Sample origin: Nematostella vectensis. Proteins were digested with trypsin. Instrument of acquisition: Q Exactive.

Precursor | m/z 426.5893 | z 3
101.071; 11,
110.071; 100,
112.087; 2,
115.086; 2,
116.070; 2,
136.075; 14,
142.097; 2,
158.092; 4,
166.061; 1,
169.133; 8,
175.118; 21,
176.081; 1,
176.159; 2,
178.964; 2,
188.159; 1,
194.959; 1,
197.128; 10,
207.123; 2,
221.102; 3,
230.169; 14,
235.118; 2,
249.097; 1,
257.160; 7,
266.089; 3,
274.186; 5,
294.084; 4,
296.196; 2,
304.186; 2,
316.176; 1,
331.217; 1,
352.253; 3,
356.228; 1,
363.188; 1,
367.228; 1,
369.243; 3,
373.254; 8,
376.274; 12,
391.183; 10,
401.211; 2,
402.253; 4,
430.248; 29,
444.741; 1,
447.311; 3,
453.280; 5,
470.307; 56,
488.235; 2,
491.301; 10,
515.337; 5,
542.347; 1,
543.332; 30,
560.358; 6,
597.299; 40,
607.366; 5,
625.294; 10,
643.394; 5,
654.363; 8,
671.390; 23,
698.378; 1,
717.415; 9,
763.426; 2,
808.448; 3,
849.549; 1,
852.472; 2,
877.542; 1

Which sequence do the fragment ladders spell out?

Taking the precursor at m/z 426.5893 with its charge of 3+, we get a neutral mass of 1276.746 Da.

Starting from water plus a proton (19.018), the y series reads from the C-terminus:
y1 175.118: +156.100 = R
y2 274.186: +99.068 = V
y3 373.254: +99.068 = V
y4 470.307: +97.053 = P
y5 607.366: +137.059 = H
MH+ - last y ion: 670.39 = unidentified residues

b ions: N-terminus first, starting mass one proton (1.007):
b2 430.248: +429.241 = possibly A + E, after taking off the terminal +229.16
b3 543.332: +113.084 = L/I
b4 671.390: +128.058 = Q
b5 808.448: +137.058 = H

Sequence with mass gaps: <429.241>LQHPVVR. I and L are not distinguished.

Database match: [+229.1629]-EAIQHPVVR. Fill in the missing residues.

[+229.1629]-EA accounts for the 429.241 gap (calc. 429.243).
Peptide mass: 1276.745 Da (calculated).

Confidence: firm
Interpreted peaks:
mz,ion
101.071,immonium Q
110.071,immonium H
112.087,immonium R-NH3
158.092,y1-NH3
169.133,internal PV-CO
175.118,y1
197.128,internal PV
207.123,internal HP-CO
230.169,tag ion
235.118,internal HP
257.160,y2-NH3
274.186,y2
296.196,internal PVV
304.186,y5++
331.217,a1
356.228,y3-NH3
373.254,y3
402.253,a2
430.248,b2
444.741,b6-NH3++
453.280,y4-NH3
470.307,y4
515.337,a3
543.332,b3
607.366,y5
643.394,a4
654.363,b4-NH3
671.390,b4
808.448,b5